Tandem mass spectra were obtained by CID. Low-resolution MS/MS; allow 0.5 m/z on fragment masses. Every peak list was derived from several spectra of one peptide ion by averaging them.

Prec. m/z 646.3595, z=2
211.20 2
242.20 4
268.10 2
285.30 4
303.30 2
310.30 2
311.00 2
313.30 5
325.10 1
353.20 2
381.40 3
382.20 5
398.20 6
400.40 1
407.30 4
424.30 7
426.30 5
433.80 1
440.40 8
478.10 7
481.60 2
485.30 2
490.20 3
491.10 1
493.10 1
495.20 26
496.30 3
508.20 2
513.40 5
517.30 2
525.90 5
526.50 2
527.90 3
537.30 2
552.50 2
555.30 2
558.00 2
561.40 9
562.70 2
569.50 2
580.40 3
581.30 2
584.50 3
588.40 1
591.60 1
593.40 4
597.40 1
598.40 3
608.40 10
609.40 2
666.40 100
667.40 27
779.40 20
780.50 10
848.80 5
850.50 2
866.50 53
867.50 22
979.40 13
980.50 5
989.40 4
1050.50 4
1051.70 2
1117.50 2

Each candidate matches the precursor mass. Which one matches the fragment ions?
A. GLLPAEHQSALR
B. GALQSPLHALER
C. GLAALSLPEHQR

GLAALSLPEHQR, listed as C. Matches (b and y ions) = 4 for A, 6 for B and 19 for C.

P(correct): 99%
Annotated peaks: 242.20 -> b3, 313.30 -> b4, 398.20 -> a5, 426.30 -> b5, 440.40 -> y3, 495.20 -> b6-H2O or b10^2, 513.40 -> b6, 525.90 -> y9^2, 561.40 -> y10^2, 569.50 -> y4, 598.40 -> a7, 608.40 -> b7-H2O, 609.40 -> b7-H2O+i, 666.40 -> y5, 667.40 -> y5+i, 779.40 -> y6, 780.50 -> y6+i, 866.50 -> y7, 867.50 -> y7+i, 979.40 -> y8, 980.50 -> y8+i, 989.40 -> b10, 1050.50 -> y9, 1051.70 -> y9+i